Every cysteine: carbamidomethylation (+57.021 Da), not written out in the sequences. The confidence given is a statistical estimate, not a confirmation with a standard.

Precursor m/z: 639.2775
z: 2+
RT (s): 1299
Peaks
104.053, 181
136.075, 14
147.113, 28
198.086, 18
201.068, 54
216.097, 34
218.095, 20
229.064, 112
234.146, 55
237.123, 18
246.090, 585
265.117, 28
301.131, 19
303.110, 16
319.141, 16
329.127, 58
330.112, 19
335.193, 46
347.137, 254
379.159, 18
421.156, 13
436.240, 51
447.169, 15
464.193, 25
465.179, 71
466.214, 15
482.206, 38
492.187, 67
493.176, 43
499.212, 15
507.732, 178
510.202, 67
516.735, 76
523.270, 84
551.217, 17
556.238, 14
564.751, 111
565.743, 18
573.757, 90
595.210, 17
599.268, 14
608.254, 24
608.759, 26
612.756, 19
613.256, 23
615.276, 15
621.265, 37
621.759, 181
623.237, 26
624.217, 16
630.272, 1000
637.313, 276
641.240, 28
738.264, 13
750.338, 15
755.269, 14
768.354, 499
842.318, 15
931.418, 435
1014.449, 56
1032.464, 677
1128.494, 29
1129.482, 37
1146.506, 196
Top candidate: MNTYMNSTTSK
How sure: 0.99
Modified residues: none
Calculated mass: 1276.5428 Da
Explained intensity: 89%
Neutral mass: 1276.540 Da
Stretches of unproven order: none
Peak labels: 104.053 = immonium M | 136.075 = immonium Y | 147.113 = y1 | 198.086 = int NT-H2O | 216.097 = int NT | 218.095 = a2 | 229.064 = b2-NH3 | 234.146 = y2 | 237.123 = int TY-CO | 246.090 = b2 | 265.117 = int TY | 319.141 = a3 | 329.127 = b3-H2O | 330.112 = b3-NH3 | 335.193 = y3 | 347.137 = b3 | 379.159 = int NTY | 436.240 = y4 | 466.214 = y8^2 | 482.206 = a4 | 492.187 = b4-H2O | 493.176 = b4-NH3 | 507.732 = y9-H2O^2 | 510.202 = b4 | 516.735 = y9^2 | 523.270 = y5 | 564.751 = y10-H2O^2 | 573.757 = y10^2 | 624.217 = b5-NH3 | 630.272 = parent-H2O^2 | 637.313 = y6 | 641.240 = b5 | 738.264 = b6-NH3 | 750.338 = y7-H2O | 768.354 = y7 | 842.318 = b7 | 931.418 = y8 | 1014.449 = y9-H2O | 1032.464 = y9 | 1128.494 = y10-H2O | 1129.482 = y10-NH3 | 1146.506 = y10

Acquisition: Sample details: run type: standard. The technique used to fragment the peptides was HCD. Material: synthetic peptides.